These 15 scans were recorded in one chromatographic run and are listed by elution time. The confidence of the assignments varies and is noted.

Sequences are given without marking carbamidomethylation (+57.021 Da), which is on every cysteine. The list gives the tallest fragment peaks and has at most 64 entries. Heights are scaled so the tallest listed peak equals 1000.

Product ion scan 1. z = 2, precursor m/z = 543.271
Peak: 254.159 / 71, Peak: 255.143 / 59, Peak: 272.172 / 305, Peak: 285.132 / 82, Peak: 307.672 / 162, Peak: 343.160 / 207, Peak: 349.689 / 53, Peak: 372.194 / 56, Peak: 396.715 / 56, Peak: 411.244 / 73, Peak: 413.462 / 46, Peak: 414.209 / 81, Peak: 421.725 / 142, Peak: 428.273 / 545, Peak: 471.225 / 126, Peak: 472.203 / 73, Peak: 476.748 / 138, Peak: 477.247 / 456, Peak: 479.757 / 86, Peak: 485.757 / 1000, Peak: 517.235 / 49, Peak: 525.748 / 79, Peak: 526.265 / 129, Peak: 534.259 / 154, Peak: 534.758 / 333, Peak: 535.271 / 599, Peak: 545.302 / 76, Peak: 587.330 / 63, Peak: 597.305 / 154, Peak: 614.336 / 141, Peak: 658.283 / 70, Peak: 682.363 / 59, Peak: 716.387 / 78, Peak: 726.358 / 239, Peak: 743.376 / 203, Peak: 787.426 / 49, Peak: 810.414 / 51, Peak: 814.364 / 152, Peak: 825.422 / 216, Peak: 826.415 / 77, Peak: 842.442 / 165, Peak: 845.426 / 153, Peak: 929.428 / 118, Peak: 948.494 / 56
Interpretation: DQVEADRPR
Certainty: confident
Other contenders: -
Marked peaks:
272.172	y2
428.273	y3
614.336	y5
307.672	y5^2
743.376	y6
372.194	y6^2
842.442	y7
421.725	y7^2
485.757	y8^2
343.160	b3
472.203	b4
814.364	b7
254.159	y2-H2O
255.143	y2-NH3
411.244	y3-NH3
526.265	y4-NH3
597.305	y5-NH3
726.358	y6-NH3
825.422	y7-NH3
476.748	y8-H2O^2
477.247	y8-NH3^2
534.259	parent-H2O^2
534.758	parent-NH3^2

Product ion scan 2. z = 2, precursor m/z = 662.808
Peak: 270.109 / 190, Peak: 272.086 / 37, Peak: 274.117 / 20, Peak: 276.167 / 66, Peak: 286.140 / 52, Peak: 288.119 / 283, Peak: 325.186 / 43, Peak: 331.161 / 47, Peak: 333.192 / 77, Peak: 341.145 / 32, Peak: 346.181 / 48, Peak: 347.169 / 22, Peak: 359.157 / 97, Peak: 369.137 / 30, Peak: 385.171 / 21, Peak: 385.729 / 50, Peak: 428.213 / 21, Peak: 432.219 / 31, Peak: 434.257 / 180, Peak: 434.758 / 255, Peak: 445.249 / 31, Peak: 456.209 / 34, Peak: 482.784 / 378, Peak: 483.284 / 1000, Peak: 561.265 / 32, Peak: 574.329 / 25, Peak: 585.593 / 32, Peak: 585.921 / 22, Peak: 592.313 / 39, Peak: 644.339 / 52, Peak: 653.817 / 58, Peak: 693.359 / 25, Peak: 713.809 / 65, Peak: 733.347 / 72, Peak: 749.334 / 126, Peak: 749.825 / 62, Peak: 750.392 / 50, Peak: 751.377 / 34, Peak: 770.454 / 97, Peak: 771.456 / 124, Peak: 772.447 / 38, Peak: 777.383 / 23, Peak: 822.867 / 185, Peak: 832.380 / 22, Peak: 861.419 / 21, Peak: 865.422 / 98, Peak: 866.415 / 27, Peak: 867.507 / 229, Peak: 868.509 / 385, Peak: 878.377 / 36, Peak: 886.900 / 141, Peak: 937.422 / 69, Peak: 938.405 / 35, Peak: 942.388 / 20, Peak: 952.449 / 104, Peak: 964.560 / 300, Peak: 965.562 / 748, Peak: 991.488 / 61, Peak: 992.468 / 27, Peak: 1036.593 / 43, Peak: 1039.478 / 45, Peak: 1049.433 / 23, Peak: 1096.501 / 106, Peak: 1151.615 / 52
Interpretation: DLGSSN(deam)GTFVNGR
Certainty: fairly confident
Other contenders: -
Marked peaks:
346.181	y3
445.249	y4
592.313	y5
693.359	y6
750.392	y7
865.422	y8
952.449	y9
1039.478	y10
1096.501	y11
286.140	b3
653.817	parent-H2O^2

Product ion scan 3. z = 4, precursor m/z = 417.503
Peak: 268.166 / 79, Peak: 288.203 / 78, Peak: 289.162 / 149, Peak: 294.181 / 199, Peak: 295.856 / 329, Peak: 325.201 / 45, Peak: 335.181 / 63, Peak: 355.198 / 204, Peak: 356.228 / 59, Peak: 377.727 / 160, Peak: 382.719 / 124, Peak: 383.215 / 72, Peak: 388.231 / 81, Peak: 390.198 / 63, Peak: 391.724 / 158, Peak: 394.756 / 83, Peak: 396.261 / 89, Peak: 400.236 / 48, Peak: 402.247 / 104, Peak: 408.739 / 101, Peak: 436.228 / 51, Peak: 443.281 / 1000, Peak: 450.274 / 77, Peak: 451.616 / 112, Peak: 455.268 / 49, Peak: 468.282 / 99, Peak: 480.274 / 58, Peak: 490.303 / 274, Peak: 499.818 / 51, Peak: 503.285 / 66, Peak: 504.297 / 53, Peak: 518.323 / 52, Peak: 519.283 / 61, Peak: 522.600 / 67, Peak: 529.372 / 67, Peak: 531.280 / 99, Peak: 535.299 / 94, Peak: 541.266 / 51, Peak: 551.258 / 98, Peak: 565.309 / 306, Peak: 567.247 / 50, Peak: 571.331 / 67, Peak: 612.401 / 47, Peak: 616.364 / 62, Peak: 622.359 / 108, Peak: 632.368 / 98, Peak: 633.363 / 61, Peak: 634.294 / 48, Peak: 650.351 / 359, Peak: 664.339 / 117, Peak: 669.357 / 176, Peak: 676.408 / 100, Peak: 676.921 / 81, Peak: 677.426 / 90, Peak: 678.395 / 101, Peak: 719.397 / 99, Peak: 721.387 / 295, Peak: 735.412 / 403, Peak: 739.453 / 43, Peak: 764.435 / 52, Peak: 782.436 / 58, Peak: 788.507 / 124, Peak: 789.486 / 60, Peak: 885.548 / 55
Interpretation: N(deam)AKPEKIPGLKPVFK
Certainty: confident
Other contenders: -
Marked peaks:
294.181	y2
490.303	y4
788.507	y7
394.756	y7^2
885.548	y8
443.281	y8^2
295.856	y8^3
499.818	y9^2
676.921	y12^2
451.616	y12^3
541.266	b5
669.357	b6
335.181	b6^2
782.436	b7
391.724	b7^2
764.435	b7-H2O
382.719	b7-H2O^2
383.215	b7-NH3^2
678.395	b13-H2O^2
268.166	internal-IPG
355.198	internal-KPE
396.261	internal-KIPG
468.282	internal-PEKI
622.359	internal-PEKIPG
677.426	y12^2 iso1

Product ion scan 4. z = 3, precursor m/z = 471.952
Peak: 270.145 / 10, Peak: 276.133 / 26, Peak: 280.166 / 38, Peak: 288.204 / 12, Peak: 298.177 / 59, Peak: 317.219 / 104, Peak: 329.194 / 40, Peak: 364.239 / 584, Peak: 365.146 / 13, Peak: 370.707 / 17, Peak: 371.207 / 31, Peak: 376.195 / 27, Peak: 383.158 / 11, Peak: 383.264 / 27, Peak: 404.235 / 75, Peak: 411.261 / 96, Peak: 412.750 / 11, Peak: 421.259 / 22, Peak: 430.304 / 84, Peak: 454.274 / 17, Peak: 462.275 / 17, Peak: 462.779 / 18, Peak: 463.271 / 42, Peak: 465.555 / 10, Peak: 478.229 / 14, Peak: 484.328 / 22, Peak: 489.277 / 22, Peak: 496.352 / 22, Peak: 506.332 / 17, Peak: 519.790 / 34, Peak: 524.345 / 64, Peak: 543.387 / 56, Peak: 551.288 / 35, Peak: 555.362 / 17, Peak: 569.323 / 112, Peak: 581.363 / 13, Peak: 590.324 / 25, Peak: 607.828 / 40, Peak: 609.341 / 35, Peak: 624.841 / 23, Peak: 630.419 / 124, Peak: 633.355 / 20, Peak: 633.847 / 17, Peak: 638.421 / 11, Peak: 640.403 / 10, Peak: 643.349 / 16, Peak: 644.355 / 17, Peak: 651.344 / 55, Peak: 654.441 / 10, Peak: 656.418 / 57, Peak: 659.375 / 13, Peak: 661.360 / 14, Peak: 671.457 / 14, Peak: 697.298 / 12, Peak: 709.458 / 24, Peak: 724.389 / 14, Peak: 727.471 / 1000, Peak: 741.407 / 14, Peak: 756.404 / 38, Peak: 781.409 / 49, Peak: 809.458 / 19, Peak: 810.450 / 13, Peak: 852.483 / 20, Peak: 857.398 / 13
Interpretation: LSAAKTNPSIILGK picked at isotope +1
Certainty: fairly confident
Other contenders: -
Marked peaks:
317.219	y3
430.304	y4
543.387	y5
630.419	y6
727.471	y7
364.239	y7^2
421.259	y8^2
709.458	y7-H2O
412.750	y8-NH3^2
462.779	y9-H2O^2
463.271	y9-NH3^2
280.166	internal-PSI-H2O
298.177	internal-PSI
411.261	internal-PSII
524.345	internal-PSIIL
581.363	internal-PSIILG

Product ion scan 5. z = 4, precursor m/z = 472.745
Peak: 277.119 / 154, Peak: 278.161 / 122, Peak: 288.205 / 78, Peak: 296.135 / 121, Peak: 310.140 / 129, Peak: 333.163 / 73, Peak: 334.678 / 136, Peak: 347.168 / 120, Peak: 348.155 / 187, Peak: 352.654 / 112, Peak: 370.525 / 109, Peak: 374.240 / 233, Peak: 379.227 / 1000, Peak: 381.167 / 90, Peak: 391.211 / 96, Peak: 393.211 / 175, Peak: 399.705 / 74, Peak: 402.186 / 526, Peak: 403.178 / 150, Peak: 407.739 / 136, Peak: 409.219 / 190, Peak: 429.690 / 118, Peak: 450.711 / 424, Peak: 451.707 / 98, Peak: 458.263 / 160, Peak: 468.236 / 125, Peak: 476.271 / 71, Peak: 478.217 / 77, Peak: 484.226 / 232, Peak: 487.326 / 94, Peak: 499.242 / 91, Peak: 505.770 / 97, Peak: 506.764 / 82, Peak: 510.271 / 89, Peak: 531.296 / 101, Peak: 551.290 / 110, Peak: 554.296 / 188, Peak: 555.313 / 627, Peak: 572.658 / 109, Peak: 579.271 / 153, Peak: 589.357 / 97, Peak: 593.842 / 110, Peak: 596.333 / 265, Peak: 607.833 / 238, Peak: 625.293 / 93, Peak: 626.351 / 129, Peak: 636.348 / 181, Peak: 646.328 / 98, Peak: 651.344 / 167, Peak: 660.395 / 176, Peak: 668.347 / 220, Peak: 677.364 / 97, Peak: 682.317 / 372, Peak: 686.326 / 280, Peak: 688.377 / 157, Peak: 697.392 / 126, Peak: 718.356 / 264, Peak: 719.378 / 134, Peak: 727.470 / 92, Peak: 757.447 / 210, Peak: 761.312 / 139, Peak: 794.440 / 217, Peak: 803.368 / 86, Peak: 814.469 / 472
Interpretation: HASLTGDVPPPPAAPPDVK + a sodium ion in place of a proton (+21.982 Da) (site open)
Certainty: fairly confident
Other contenders: -
Marked peaks:
458.263	y4
555.313	y5
278.161	y5^2
626.351	y6
697.392	y7
794.440	y8
296.135	b3
409.219	b4
510.271	b5
352.654	b7^2
803.368	b8
402.186	b8^2
450.711	b9^2
499.242	b10^2
391.211	b4-H2O
468.236	parent-H2O^4
310.140	internal-PPD
531.296	internal-PPPPAA

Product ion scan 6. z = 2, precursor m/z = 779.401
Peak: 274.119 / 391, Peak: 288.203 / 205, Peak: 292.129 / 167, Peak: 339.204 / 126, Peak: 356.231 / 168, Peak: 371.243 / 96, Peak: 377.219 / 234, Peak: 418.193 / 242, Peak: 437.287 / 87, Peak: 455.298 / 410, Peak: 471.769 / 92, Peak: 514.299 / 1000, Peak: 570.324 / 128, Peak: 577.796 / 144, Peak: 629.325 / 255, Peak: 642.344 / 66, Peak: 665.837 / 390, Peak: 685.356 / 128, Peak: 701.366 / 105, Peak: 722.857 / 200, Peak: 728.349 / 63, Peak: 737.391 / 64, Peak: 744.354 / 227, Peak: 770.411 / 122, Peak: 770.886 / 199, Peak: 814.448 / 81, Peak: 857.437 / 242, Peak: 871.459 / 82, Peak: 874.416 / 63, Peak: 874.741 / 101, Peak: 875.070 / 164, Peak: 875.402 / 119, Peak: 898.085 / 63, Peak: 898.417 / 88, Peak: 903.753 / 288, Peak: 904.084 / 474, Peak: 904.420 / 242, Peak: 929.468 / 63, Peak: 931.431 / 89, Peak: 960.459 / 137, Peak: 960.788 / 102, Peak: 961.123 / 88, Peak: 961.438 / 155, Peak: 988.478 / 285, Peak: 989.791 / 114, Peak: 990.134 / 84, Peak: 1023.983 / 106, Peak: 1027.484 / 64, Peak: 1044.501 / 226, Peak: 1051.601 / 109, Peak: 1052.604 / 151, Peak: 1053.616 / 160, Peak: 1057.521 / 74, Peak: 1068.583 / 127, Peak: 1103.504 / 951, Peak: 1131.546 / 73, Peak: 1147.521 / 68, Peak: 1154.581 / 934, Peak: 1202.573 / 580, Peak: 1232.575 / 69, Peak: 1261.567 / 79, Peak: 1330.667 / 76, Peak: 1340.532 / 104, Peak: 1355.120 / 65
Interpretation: LNKVDMLDDPELR
Certainty: confident
Other contenders: -
Marked peaks:
288.203	y2
514.299	y4
629.325	y5
744.354	y6
857.437	y7
988.478	y8
1103.504	y9
1202.573	y10
1330.667	y11
665.837	y11^2
722.857	y12^2
356.231	b3
455.298	b4
570.324	b5
701.366	b6
814.448	b7
929.468	b8
1044.501	b9
339.204	b3-NH3
437.287	b4-H2O
1027.484	b9-NH3
770.886	parent-NH3^2

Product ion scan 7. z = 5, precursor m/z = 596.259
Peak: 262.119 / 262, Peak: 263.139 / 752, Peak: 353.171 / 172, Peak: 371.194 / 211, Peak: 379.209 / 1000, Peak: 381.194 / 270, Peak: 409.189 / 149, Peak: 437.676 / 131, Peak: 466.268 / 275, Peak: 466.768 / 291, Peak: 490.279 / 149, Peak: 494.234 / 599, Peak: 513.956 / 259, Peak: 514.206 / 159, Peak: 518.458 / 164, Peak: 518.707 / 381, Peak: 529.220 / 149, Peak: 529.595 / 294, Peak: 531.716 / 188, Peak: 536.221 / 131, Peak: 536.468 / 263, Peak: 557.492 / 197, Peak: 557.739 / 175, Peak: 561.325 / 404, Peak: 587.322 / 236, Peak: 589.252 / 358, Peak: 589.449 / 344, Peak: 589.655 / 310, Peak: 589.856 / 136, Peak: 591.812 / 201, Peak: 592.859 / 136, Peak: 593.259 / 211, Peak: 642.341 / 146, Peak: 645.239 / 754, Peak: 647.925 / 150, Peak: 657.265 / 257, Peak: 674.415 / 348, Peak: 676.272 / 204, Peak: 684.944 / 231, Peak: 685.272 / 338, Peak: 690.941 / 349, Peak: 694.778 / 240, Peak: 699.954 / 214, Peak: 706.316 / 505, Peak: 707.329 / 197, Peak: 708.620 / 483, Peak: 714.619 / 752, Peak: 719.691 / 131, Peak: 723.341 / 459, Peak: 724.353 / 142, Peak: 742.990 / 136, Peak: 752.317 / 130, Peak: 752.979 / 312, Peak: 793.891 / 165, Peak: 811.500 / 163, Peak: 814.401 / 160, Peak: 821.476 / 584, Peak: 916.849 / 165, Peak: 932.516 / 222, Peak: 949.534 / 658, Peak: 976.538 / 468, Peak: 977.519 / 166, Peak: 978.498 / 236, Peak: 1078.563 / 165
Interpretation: GFGFIAQDDGGADVFCHHTAIQTDGFR with a calcium ion in place of two protons (+37.947 Da) (unlocalised)
Certainty: tentative
Other contenders: -
Marked peaks:
379.209	y3
494.234	y4
723.341	y6
752.979	y20^3
262.119	b3
409.189	b4
916.849	b17^2
657.265	b18^3
690.941	b19^3
714.619	b20^3
752.317	b21^3
706.316	y6-NH3
353.171	y6-H2O^2
381.194	a4
592.859	parent-NH3^5

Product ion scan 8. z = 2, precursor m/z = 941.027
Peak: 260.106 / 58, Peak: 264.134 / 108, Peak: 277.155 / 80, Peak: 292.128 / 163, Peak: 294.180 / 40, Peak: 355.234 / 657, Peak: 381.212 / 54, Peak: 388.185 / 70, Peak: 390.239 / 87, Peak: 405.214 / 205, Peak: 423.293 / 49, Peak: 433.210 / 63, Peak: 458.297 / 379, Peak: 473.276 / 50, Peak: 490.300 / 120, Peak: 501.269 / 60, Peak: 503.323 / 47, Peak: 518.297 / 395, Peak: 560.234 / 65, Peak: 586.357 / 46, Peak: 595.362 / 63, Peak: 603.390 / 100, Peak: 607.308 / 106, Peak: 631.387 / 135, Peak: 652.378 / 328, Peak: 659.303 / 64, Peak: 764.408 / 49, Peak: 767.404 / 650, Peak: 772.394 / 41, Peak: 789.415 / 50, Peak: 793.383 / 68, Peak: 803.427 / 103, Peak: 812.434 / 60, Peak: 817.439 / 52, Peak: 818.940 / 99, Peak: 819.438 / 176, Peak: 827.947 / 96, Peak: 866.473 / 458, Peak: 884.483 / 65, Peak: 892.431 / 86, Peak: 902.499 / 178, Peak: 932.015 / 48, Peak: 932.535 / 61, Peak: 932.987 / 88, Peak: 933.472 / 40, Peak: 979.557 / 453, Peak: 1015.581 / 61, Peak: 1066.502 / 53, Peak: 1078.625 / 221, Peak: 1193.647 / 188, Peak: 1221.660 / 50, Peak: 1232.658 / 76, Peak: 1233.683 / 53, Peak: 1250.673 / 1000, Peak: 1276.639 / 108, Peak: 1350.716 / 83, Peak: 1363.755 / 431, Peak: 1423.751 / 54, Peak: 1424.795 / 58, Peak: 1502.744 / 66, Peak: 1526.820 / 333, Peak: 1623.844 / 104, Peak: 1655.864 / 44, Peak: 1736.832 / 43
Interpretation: LLQYLGDVIVN(deam)GHPTIK
Certainty: confident
Other contenders: -
Marked peaks:
458.297	y4
595.362	y5
652.378	y6
767.404	y7
866.473	y8
979.557	y9
1078.625	y10
1193.647	y11
1250.673	y12
1363.755	y13
1526.820	y14
827.947	y15^2
884.483	y16^2
355.234	b3
518.297	b4
631.387	b5
803.427	b7
902.499	b8
1015.581	b9
1423.751	b13
1232.658	y12-H2O
818.940	y15-H2O^2
819.438	y15-NH3^2
501.269	b4-NH3
490.300	a4
603.390	a5
932.015	parent-H2O^2
264.134	internal-QY-CO
277.155	internal-YL
292.128	internal-QY
405.214	internal-LQY

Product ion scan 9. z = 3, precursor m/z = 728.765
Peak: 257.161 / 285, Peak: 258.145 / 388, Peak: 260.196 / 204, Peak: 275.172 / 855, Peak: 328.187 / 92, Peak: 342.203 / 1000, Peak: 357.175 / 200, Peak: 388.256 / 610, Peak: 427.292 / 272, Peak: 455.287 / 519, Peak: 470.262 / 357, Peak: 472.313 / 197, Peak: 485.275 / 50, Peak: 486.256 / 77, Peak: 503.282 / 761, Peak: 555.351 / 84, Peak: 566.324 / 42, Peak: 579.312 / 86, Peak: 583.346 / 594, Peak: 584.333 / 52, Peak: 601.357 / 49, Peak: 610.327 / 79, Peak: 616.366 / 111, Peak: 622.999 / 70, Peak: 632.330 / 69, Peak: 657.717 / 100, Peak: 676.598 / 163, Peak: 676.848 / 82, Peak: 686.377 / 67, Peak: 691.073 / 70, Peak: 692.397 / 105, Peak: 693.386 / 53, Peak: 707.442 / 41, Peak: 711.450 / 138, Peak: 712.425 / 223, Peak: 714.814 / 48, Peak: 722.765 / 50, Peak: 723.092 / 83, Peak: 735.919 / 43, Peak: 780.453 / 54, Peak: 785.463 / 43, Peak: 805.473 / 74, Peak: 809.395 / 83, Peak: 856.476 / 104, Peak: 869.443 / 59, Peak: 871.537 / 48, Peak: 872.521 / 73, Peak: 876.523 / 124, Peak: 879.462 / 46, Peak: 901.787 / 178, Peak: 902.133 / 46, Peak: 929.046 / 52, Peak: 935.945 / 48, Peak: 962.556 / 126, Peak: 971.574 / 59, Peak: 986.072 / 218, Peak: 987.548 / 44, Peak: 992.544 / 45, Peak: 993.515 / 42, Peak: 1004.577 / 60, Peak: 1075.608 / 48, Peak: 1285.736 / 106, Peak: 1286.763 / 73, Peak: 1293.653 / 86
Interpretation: LVDNSLKKPLAQALLFGDLK picked at isotope +1
Certainty: fairly confident
Other contenders: -
Marked peaks:
260.196	y2
579.312	y5
692.397	y6
805.473	y7
876.523	y8
1004.577	y9
1075.608	y10
1285.736	y12
871.537	y16^2
986.072	y18^2
657.717	y18^3
328.187	b3
962.556	b18^2
987.548	y9-NH3
722.765	parent-NH3^3

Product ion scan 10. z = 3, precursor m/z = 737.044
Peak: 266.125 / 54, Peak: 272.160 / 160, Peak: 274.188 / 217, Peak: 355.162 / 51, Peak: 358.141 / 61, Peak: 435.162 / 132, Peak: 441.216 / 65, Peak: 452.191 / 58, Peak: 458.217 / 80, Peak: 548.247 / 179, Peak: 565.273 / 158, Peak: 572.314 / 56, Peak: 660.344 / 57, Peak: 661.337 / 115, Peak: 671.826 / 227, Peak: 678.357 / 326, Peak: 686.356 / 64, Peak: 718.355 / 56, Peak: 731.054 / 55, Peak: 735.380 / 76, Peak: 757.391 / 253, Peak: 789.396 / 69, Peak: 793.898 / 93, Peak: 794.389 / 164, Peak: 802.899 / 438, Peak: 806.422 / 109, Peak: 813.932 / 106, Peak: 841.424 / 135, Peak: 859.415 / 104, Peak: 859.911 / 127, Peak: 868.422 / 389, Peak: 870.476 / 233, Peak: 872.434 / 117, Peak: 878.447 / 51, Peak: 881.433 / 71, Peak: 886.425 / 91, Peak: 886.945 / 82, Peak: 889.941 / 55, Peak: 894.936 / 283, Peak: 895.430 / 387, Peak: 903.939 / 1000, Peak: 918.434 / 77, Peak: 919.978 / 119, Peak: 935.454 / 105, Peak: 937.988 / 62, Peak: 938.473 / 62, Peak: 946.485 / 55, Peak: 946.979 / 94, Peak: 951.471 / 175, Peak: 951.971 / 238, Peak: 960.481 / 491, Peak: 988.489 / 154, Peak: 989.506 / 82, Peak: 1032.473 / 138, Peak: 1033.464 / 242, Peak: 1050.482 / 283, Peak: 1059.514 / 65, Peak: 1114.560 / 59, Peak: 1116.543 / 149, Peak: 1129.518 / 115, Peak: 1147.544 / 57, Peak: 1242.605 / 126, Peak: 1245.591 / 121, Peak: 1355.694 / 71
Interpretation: QHDALLGAEDPKLSEMALLAS
Certainty: confident
Other contenders: -
Marked peaks:
266.125	b2
452.191	b4
565.273	b5
678.357	b6
735.380	b7
806.422	b8
935.454	b9
1050.482	b10
1147.544	b11
802.899	b15^2
868.422	b16^2
903.939	b17^2
960.481	b18^2
272.160	y3-H2O
757.391	y15-H2O^2
813.932	y16-H2O^2
870.476	y17-H2O^2
435.162	b4-NH3
548.247	b5-NH3
660.344	b6-H2O
661.337	b6-NH3
718.355	b7-NH3
789.396	b8-NH3
918.434	b9-NH3
1032.473	b10-H2O
1033.464	b10-NH3
1129.518	b11-H2O
686.356	b13-NH3^2
793.898	b15-H2O^2
794.389	b15-NH3^2
859.415	b16-H2O^2
859.911	b16-NH3^2
894.936	b17-H2O^2
895.430	b17-NH3^2
951.471	b18-H2O^2
951.971	b18-NH3^2

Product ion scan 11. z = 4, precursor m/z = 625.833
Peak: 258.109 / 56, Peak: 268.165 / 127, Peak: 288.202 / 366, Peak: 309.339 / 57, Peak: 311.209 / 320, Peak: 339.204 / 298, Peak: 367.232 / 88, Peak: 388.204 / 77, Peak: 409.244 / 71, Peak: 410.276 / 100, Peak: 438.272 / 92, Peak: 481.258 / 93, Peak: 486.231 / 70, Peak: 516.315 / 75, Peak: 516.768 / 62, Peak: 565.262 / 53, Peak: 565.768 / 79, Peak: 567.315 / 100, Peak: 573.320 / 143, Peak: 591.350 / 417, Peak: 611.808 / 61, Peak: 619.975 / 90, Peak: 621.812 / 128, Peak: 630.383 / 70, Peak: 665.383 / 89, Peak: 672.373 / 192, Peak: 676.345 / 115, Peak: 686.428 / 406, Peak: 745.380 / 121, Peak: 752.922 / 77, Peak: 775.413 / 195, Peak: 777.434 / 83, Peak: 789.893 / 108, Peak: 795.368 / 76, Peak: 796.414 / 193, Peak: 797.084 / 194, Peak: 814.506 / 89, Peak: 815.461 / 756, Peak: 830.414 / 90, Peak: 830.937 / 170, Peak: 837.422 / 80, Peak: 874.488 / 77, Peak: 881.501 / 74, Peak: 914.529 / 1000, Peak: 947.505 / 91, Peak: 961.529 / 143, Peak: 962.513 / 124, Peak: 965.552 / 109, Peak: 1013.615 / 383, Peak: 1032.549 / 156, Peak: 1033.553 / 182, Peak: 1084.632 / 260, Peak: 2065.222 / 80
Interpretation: LGAEDPKLSEMALLASVVHTYQK
Certainty: fairly confident
Other contenders: -
Marked peaks:
676.345	y5
775.413	y6
388.204	y6^2
874.488	y7
961.529	y8
481.258	y8^2
1032.549	y9
573.320	y10^2
665.383	y12^2
672.373	y18^3
796.414	y22^3
621.812	b12^2
830.414	y15-NH3^2
565.262	b6-H2O
258.109	internal-GAE
1033.553	y9 iso1

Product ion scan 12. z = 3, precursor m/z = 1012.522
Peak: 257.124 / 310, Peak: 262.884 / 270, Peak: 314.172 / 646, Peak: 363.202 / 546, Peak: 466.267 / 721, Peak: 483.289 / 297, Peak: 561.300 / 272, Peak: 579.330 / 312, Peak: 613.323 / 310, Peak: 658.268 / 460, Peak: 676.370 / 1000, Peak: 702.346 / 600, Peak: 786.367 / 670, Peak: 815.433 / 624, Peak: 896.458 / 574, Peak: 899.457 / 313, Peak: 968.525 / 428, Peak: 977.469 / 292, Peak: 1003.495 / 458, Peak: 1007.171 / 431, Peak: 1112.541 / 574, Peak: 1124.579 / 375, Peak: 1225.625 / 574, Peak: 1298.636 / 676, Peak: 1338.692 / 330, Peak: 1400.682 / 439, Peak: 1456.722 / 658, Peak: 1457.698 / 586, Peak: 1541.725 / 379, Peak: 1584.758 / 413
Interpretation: VLGMATELPQNAIIQGTSVDTPTPPPAPTP plus a sodium ion in place of a proton (+21.982 Da), site not determined
Certainty: tentative
Other contenders: -
Marked peaks:
314.172	y3
676.370	y7
1112.541	y11
1298.636	y13
1456.722	y15
1584.758	y16
702.346	b7
815.433	b8
1225.625	b12
1338.692	b13
561.300	y6-H2O
363.202	internal-PPPA

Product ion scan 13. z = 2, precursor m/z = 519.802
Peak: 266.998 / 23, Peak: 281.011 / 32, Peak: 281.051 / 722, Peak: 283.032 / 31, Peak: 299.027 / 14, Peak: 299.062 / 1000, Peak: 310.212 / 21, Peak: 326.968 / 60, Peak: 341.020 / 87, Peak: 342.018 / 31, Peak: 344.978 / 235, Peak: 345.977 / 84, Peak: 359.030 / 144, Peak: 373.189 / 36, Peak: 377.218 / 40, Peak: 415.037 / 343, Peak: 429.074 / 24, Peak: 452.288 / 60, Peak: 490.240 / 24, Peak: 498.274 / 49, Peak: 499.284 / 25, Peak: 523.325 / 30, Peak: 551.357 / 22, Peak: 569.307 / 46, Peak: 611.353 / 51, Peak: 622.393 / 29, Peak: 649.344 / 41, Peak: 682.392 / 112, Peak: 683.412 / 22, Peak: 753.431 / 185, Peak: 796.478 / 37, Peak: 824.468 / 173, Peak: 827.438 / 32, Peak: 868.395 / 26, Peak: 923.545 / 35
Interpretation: APGFPVLAAVP
Certainty: fairly confident
Other contenders: -
Marked peaks:
373.189	b4
569.307	b6
682.392	b7
753.431	b8
824.468	b9
923.545	b10
796.478	a9

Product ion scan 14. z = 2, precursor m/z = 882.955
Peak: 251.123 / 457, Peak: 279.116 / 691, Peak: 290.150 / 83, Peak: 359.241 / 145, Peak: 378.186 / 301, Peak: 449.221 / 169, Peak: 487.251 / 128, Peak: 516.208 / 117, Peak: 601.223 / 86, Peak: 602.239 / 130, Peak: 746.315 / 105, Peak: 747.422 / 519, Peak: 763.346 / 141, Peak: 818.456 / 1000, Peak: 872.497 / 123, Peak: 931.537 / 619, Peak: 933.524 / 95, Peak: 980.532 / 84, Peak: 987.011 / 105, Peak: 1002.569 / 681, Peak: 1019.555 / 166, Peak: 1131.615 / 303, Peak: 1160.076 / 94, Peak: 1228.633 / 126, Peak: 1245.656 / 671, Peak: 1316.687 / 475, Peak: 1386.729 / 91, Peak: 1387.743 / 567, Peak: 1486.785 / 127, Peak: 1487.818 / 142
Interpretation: FMVAANEAIAGW(diox)LLAR
Certainty: fairly confident
Other contenders: -
Marked peaks:
359.241	y3
747.422	y6
818.456	y7
931.537	y8
1002.569	y9
1131.615	y10
1245.656	y11
1316.687	y12
1387.743	y13
1486.785	y14
279.116	b2
378.186	b3
449.221	b4
763.346	b7
1228.633	y11-NH3
746.315	b7-NH3
251.123	a2

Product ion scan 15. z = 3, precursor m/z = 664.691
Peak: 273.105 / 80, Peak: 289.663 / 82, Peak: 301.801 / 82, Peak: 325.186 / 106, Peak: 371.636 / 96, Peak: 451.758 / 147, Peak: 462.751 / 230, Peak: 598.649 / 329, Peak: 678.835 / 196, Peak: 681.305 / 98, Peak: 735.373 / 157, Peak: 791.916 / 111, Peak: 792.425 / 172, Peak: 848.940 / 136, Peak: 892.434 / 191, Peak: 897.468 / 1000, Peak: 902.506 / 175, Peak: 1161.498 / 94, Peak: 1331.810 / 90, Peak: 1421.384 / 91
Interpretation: VVPNLLVSMDPGDLFVVR + a sodium ion in place of a proton (+21.982 Da) (site open)
Certainty: tentative
Other contenders: -
Marked peaks:
902.506	y8
451.758	y8^2
678.835	y12^2
735.373	y13^2
791.916	y14^2
848.940	y15^2
897.468	y16^2
598.649	y16^3
325.186	internal-PNL

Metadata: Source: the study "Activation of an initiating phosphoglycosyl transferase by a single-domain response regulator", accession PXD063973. Sample organism: Myxococcus xanthus DK 1622. Cells grown exponentially in 1% CTT broth; whole-cell SLS lysis, trypsin digest and DIA, or biotin labelling, streptavidin pull-down and on-bead digest with DDA; nanoLC C18, Orbitrap Exploris 480, HCD. The sample was digested using trypsin. Instrument used: Orbitrap Exploris 480. Fragmentation used: HCD.